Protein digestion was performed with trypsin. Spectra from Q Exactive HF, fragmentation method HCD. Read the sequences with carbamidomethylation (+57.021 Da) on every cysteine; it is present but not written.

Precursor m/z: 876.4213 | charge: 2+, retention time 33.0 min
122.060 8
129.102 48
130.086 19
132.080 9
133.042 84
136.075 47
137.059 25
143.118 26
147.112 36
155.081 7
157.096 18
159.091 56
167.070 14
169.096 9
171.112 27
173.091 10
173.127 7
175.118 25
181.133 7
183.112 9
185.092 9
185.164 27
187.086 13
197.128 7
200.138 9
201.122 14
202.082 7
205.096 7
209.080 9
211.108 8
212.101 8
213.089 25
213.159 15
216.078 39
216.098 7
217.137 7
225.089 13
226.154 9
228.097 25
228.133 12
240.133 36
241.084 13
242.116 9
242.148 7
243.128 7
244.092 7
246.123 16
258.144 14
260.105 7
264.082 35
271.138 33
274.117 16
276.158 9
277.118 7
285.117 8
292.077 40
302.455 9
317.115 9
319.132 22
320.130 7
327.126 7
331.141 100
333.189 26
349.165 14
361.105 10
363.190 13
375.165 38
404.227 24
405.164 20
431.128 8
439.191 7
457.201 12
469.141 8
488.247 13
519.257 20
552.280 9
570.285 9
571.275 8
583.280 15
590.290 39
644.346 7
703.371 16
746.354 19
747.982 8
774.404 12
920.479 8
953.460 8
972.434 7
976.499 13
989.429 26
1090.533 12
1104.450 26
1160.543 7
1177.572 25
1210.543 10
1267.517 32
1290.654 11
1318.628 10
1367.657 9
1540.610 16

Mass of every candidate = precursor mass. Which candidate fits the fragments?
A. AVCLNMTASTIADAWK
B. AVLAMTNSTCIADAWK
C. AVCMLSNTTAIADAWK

Select C (AVCMLSNTTAIADAWK).

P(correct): 0.99
Assignments:
  331.141 b3
  133.042 imm C(cam)
  159.091 imm W
  129.102 y1-H2O
  590.290 y5
  147.112 y1
  171.112 b2
  143.118 a2
  333.189 y2
  1177.572 y11
  404.227 y3
  519.257 y4
  130.086 y1-NH3
  703.371 y6
  976.499 y9
  774.404 y7
  1090.533 y10
  1290.654 y12
  1160.543 y11-NH3